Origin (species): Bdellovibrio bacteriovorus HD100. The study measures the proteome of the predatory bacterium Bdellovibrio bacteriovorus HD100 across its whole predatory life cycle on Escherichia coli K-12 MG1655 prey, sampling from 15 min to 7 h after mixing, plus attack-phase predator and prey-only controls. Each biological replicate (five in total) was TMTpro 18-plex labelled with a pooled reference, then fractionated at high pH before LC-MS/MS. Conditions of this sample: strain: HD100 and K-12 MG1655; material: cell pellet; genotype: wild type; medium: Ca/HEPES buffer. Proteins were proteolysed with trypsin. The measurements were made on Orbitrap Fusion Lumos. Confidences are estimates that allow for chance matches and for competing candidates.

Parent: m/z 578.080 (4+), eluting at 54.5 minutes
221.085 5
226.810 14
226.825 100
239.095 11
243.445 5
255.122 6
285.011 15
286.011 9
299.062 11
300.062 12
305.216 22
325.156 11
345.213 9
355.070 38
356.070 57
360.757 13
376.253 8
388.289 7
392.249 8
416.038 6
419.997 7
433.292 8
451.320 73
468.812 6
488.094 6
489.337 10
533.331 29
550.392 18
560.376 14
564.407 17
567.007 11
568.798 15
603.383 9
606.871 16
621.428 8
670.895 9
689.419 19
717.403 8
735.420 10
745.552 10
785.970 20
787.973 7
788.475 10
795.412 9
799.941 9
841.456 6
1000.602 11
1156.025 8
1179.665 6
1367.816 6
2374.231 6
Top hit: [TMTpro]-K[TMTpro]QAEFQEEM[Oxidation]LK[TMTpro]
Confidence: confident
Modified residues: a TMTpro tag on the N-terminus, a TMTpro tag on K1, oxidation on M9 and a TMTpro tag on K11; Chemical formula: C84[13C]21H172N18[15N]6O30S; Intensity explained: 26%; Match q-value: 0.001; Order taken from the database: K1-Q2
Fragment ions: 305.22 (intact tag), 433.29 (b2(2+)), 451.32 (y1), 468.81 (b3(2+)), 533.33 (b4(2+)), 564.41 (y2), 606.87 (b5(2+)), 670.90 (b6(2+)), 735.42 (b7(2+)), 799.94 (b8(2+))